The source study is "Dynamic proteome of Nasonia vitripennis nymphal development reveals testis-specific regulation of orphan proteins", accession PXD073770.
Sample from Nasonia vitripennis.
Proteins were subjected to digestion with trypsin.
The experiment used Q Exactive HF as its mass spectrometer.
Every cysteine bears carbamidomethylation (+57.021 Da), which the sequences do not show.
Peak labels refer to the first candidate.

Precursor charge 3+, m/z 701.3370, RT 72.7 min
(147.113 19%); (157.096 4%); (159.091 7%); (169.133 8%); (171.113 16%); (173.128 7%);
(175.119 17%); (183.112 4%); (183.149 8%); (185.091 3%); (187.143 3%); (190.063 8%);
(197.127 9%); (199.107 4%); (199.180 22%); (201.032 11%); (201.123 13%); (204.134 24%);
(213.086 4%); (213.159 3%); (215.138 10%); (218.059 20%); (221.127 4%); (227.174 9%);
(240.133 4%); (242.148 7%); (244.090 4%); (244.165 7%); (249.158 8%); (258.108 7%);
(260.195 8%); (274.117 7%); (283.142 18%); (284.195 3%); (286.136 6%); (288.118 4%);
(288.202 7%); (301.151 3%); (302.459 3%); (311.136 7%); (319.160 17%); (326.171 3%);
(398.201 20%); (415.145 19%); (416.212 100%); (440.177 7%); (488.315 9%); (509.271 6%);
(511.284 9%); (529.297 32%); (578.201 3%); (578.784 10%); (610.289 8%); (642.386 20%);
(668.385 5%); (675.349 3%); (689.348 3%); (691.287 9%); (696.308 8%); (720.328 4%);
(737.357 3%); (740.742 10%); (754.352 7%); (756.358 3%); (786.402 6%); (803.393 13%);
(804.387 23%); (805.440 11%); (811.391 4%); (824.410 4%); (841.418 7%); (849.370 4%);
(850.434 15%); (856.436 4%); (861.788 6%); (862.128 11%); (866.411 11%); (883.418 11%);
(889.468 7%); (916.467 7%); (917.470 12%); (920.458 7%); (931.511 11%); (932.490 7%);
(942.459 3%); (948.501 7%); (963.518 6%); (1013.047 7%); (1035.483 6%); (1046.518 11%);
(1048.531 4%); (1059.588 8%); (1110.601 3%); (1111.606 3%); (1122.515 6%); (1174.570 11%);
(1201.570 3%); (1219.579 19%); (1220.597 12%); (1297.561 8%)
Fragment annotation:
- y1 +K, 147.11
- y2 +G, 204.13
- y3 +N(+0.98), 319.16
- y4 +P, 416.21
- y5 +L, 529.30
- y6 +I, 642.39
- y7 +Y, 805.44
- y8 +D, 920.46
- y9 +D, 1035.48
- y10 +S, 1122.52
- y11 +P, 1219.58
- y11^2, 610.29
- b2 +GL, 171.11
- b3 +L, 284.20
- b9, 883.42
- b13, 1297.56
- y3-H2O, 301.15
- y4-H2O, 398.20
- y11-H2O, 1201.57
- b6-NH3, 509.27
- b8-NH3, 737.36
- b9-NH3, 866.41
- LPN(+0.98) internal, 326.17
- PSDD internal, 415.15
- PSDDYI internal, 691.29
Ranking:
#1 GLLGNANNEPSDDYILPN(+0.98)GK, probability 99%
Mods: deamidation on N18
Elemental formula: C90H140N24O34
Monoisotopic mass: 2100.9964 Da
Matched intensity: 40%
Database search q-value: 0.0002
Protein's organism: Nasonia vitripennis
Observed mass: 2100.989 Da
Order not shown by the fragments: G1-L2, G4-E9